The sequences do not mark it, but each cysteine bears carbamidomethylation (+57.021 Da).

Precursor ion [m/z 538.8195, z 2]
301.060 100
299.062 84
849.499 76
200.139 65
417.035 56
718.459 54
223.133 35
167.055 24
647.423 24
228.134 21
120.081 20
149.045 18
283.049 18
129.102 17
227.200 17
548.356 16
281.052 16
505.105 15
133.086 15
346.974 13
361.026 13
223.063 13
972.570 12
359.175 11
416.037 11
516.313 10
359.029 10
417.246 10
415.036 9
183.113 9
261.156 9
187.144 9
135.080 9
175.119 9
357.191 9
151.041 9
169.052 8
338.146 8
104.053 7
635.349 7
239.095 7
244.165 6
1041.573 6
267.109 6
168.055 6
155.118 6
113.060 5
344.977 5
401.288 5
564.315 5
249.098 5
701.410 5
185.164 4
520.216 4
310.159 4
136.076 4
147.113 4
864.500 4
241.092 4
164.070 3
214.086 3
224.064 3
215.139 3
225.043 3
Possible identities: {"NLMAVFLLR": "99%"}
Chemical formula: C50H85N13O11S
Precursor error: +3.0 ppm
Backbone bonds with an ion: 6 of 8
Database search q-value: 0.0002
Source protein: GH07444p (Dmel\CG1309, Q9VZF1)
Species: Drosophila melanogaster
Observed mass: 1075.624 Da
Labelled peaks:
immonium M: 104.053
immonium F: 120.081
y1: 175.119
a2: 200.139
b2: 228.134
b3: 359.175
y3: 401.288
y4: 548.356
y5: 647.423
y6: 718.459
y7: 849.499

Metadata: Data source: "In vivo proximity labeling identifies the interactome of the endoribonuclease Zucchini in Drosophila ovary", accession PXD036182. Species of origin: Drosophila melanogaster. Experimental condition: material: ovary; extract: streptavidin-enriched biotinylated peptides. Protease for the digest: trypsin. Fragmentation by HCD; spectra measured on Orbitrap Eclipse.